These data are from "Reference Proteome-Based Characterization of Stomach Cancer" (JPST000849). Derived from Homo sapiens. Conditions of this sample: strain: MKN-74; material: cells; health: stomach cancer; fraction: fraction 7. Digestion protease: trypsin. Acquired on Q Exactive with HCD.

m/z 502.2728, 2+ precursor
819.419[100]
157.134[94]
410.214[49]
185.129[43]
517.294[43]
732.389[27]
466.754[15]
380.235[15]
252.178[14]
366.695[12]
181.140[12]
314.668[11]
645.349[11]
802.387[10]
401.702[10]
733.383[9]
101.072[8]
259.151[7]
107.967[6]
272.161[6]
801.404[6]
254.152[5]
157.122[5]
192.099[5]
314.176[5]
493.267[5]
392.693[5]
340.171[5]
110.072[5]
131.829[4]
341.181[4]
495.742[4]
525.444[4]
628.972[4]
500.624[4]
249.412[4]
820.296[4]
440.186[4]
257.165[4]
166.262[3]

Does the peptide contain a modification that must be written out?
Yes, this peptide has a heavy SILAC label on R9.

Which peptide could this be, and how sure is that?
1) ALSSQHQAR[+6.0201], 0.99

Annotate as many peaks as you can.
y1 +R[+6.0201]	181.140
y2 +A	252.178
y3 +Q	380.235
y4 +H	517.294
y4²⁺	259.151
y5 +Q	645.349
y6 +S	732.389
y6²⁺	366.695
y7 +S	819.419
y7²⁺	410.214
y8²⁺ +L	466.754
b2 +AL	185.129
b3 +S	272.161
y5-NH3²⁺	314.668
y7-H2O	801.404
y7-NH3	802.387
y7-NH3²⁺	401.702
b3-H2O	254.152
b4-H2O	341.181
a2	157.134
p-H2O²⁺	493.267
int(SSQH)	440.186
imm. Q	101.072
imm. H	110.072

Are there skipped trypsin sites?
Missed sites: 0.